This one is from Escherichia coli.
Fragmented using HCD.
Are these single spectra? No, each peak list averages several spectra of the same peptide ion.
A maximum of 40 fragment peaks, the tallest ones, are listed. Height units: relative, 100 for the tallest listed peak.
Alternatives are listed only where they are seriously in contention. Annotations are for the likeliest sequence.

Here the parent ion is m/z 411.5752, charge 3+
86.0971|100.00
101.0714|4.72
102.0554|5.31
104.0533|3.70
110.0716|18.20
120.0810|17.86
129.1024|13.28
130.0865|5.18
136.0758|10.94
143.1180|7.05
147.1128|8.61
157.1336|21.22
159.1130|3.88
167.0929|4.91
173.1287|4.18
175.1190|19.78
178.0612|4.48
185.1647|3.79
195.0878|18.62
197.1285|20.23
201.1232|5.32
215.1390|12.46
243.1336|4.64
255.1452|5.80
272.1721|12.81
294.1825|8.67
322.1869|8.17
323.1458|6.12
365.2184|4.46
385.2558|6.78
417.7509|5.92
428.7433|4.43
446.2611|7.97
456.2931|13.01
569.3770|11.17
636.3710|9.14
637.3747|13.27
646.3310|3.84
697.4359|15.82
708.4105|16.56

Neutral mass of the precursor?
Take the m/z, subtract 1.00728, multiply what remains by 3, and you get 1231.704 Da.

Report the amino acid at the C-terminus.
The residue is arginine (R).

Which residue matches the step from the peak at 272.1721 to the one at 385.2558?
gap=113.0837; residue=leucine or isoleucine (L/I); residue mass=113.0841

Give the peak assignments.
{"y1 +R": 175.12, "y2 +P": 272.17, "y3 +L": 385.26, "y4 +A": 456.29, "y5 +L": 569.38, "y6 +Q": 697.44, "y7++ +H": 417.75, "y8++ +G": 446.26, "b2 +EL": 243.13, "y2-NH3": 255.15, "b6-H2O": 646.33, "a1": 102.06, "a2": 215.14, "GH-CO internal": 167.09, "GH internal": 195.09, "GHQ internal": 323.15, "immonium L/I": 86.10, "immonium Q": 101.07, "immonium H": 110.07}

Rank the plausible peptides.
ELVGHQLALPR (near certain, 99%)

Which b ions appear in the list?
b2.